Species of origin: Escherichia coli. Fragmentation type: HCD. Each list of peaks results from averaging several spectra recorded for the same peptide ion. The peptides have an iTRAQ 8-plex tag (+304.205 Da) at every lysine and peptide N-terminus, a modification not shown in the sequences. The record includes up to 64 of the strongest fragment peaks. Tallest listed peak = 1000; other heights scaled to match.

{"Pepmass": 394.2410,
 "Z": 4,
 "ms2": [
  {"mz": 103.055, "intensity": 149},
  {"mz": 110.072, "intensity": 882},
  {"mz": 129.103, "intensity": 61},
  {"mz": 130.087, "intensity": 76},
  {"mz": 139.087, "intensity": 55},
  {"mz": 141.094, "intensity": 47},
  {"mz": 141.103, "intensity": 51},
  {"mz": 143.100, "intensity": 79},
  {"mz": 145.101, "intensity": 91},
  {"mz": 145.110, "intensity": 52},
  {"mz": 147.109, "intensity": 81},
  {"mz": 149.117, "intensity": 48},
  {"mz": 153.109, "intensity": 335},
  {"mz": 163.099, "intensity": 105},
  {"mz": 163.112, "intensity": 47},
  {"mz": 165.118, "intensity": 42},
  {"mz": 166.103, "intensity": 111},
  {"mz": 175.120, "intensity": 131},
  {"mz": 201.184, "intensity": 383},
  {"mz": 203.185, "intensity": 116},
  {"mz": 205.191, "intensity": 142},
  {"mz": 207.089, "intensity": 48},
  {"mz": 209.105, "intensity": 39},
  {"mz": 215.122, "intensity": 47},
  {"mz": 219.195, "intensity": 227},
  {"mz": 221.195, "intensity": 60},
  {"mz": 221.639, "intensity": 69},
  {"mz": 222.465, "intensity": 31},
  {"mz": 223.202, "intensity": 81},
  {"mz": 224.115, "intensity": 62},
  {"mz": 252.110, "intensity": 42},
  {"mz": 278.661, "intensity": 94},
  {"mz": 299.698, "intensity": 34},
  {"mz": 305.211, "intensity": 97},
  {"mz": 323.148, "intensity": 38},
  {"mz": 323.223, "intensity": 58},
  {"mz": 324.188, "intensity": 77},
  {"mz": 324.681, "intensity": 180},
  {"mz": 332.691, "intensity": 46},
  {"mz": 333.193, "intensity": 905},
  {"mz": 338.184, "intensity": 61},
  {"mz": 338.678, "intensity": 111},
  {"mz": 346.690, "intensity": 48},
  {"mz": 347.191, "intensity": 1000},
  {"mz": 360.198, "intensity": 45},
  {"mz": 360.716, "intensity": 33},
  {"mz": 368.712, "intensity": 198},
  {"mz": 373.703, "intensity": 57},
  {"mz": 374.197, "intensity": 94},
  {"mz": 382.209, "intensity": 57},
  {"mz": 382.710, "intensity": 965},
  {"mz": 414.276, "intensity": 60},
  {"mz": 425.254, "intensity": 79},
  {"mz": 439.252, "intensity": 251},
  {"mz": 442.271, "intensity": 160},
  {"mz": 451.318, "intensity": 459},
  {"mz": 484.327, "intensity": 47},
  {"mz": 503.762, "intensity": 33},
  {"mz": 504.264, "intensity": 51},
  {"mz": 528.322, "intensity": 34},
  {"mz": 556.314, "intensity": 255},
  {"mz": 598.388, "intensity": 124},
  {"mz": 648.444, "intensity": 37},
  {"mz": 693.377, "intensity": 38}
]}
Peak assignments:
451.32	y1
598.39	y2
299.70	y2^2
442.27	b1
221.64	b1^2
556.31	b2
278.66	b2^2
693.38	b3
347.19	b3^2
382.71	b4^2
439.25	b5^2
338.18	b3-18^2
338.68	b3-17^2
373.70	b4-18^2
374.20	b4-17^2
414.28	a1
528.32	a2
209.11	HA internal
224.12	NH-28 internal
252.11	NH internal
323.15	NHA internal
110.07	Imm-H
305.21	whole tag
Peptide matches:
1. HNHALVFK: 99%
Modified residues: only the fixed ones
Elemental formula: C59[13C]14H116N20[15N]2O16
Calculated mass: 1572.9350 Da
Intensity explained: 52%
Backbone bonds with an ion: 7 of 7
Species: Escherichia coli
Order not fixed by the main ion series: none